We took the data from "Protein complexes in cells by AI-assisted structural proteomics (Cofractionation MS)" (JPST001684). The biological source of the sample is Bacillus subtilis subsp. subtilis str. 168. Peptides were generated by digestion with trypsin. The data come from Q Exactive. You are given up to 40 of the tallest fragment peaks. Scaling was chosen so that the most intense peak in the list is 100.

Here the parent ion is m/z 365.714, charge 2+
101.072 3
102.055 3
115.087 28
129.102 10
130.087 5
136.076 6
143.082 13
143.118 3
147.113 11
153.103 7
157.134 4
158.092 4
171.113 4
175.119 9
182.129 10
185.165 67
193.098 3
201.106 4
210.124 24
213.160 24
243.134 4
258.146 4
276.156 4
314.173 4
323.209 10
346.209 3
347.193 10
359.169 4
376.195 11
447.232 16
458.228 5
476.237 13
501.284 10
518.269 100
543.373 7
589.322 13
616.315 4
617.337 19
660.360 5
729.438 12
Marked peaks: y1 at 175.12; y4 at 376.20; y5 at 447.23; y6 at 518.27; y7 at 617.34; b2 at 213.16; y1-NH3 at 158.09; y4-NH3 at 359.17; a2 at 185.17; internal AA-CO at 115.09; internal AA at 143.08; internal VA-CO at 143.12; internal VA at 171.11
Top candidate: IVAAGSGR (firm, 99%)
Formula: C30H55N11O10
Explained intensity: 60%
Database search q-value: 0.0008
Species: Bacillus subtilis
Residues the ladder does not order: G5-G7